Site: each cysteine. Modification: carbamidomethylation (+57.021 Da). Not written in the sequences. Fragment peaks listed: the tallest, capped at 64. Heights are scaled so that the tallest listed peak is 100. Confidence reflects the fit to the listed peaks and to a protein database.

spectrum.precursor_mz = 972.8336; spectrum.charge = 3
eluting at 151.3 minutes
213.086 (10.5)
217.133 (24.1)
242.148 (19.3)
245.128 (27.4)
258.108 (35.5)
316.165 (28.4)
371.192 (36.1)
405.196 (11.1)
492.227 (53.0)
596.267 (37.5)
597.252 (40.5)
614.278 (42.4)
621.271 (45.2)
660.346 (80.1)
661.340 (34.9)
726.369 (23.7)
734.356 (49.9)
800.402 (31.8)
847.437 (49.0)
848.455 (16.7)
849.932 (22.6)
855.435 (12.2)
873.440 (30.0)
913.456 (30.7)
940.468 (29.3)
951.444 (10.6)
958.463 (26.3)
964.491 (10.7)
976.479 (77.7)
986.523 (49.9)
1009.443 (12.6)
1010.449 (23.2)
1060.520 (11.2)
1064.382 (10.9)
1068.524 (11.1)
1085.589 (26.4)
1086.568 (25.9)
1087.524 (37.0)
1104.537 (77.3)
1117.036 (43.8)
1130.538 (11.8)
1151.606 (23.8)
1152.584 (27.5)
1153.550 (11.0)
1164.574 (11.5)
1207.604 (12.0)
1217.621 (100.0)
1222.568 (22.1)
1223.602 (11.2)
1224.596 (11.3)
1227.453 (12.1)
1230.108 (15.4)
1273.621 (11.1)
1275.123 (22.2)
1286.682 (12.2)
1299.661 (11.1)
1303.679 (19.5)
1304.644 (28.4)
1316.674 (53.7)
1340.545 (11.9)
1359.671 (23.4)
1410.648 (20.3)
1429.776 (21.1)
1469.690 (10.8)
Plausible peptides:
1. QELNEPPKQSTSFLVLQEILESEEK picked at isotope +1 (90%)
Modifications: none | Elemental formula: C128H207N31O46 | Monoisotopic mass: 2914.4811 Da | Bonds covered: 13 of 24 | Neutral mass: 2915.479 Da (M+1 peak) | Order not shown by the fragments: Q1-E2, N4-E5, P6-F13, E23-K25
Explained peaks:
213.086 (10.5) <none>
217.133 (24.1) <none>
242.148 (19.3) <internal LQ>
245.128 (27.4) <none>
258.108 (35.5) <b2>
316.165 (28.4) <none>
371.192 (36.1) <b3>
405.196 (11.1) <y3>
492.227 (53.0) <y4>
596.267 (37.5) <b5-H2O>
597.252 (40.5) <b5-NH3>
614.278 (42.4) <b5>
621.271 (45.2) <y5>
660.346 (80.1) <none>
661.340 (34.9) <none>
726.369 (23.7) <none>
734.356 (49.9) <y6>
800.402 (31.8) <b14²⁺>
847.437 (49.0) <y7>
848.455 (16.7) <none>
849.932 (22.6) <b15²⁺>
855.435 (12.2) <none>
873.440 (30.0) <none>
913.456 (30.7) <none>
940.468 (29.3) <none>
951.444 (10.6) <none>
958.463 (26.3) <y8-H2O>
964.491 (10.7) <none>
976.479 (77.7) <y8>
986.523 (49.9) <none>
1009.443 (12.6) <none>
1010.449 (23.2) <none>
1060.520 (11.2) <none>
1064.382 (10.9) <none>
1068.524 (11.1) <none>
1085.589 (26.4) <none>
1086.568 (25.9) <none>
1087.524 (37.0) <none>
1104.537 (77.3) <y9>
1117.036 (43.8) <none>
1130.538 (11.8) <none>
1151.606 (23.8) <y20²⁺>
1152.584 (27.5) <none>
1153.550 (11.0) <none>
1164.574 (11.5) <none>
1207.604 (12.0) <none>
1217.621 (100.0) <y10>
1222.568 (22.1) <none>
1223.602 (11.2) <none>
1224.596 (11.3) <none>
1227.453 (12.1) <none>
1230.108 (15.4) <none>
1273.621 (11.1) <none>
1275.123 (22.2) <none>
1286.682 (12.2) <none>
1299.661 (11.1) <y11-NH3>
1303.679 (19.5) <none>
1304.644 (28.4) <none>
1316.674 (53.7) <none>
1340.545 (11.9) <none>
1359.671 (23.4) <none>
1410.648 (20.3) <none>
1429.776 (21.1) <y12>
1469.690 (10.8) <b13-NH3>

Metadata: Species sampled: Homo sapiens. Experimental condition: material: colon mucosal biopsy (sigmoid colon); clinical group: healthy; treatment: RNAlater; time: 0 min before stabilization; method: label-free nanoLC-MS/MS, Q Exactive Plus, positive HCD. Protease for the digest: trypsin. Peptide fragmentation: HCD.